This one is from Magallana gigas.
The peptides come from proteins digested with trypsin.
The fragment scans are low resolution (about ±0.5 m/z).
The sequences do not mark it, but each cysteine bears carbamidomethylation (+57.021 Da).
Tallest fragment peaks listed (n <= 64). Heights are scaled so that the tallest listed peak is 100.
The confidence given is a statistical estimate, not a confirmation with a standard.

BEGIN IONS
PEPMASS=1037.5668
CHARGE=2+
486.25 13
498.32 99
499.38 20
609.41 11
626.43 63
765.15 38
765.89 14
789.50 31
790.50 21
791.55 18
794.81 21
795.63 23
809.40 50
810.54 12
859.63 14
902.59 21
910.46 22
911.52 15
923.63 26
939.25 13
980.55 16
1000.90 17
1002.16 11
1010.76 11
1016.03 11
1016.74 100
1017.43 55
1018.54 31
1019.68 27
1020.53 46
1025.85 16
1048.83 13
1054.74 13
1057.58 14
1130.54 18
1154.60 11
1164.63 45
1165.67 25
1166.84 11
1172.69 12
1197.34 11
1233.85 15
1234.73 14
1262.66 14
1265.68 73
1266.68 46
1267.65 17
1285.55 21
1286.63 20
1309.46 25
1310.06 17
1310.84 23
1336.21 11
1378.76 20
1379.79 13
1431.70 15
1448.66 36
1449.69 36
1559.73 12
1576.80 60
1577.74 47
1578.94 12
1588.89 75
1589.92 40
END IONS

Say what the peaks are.
498.32 [y4] | 626.43 [y5 +Q] | 789.50 [y6 +Y] | 902.59 [y7 +L] | 1017.43 [y8 +D] | 1164.63 [y9 +F] | 1265.68 [y10 +T] | 1378.76 [y11 +L] | 1588.89 [y13 +PL] | 859.63 [y14++ +E] | 923.63 [y15++ +Q] | 486.25 [b4] | 809.40 [b7 +PLL] | 910.46 [b8 +T] | 1057.58 [b9 +F] | 1172.69 [b10 +D] | 1285.55 [b11 +L] | 1448.66 [b12 +Y] | 1576.80 [b13 +Q] | 609.41 [y5-NH3] | 1154.60 [b10-H2O] | 1431.70 [b12-NH3] | 1559.73 [b13-NH3] | 499.38 [y4 isotope] | 810.54 [b7 isotope] | 911.52 [b8 isotope] | 1018.54 [y8 isotope] | 1165.67 [y9 isotope] | 1266.68 [y10 isotope] | 1286.63 [b11 isotope] | 1379.79 [y11 isotope] | 1449.69 [b12 isotope] | 1577.74 [b13 isotope] | 1589.92 [y13 isotope]

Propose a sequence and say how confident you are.
DLQEPLLTFDLYQPILR, 0.99

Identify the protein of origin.
Rho GTPase-activating protein 1 (A0A8W8J414), residues 382 to 398; the same sequence is also encoded elsewhere (other genes: 4).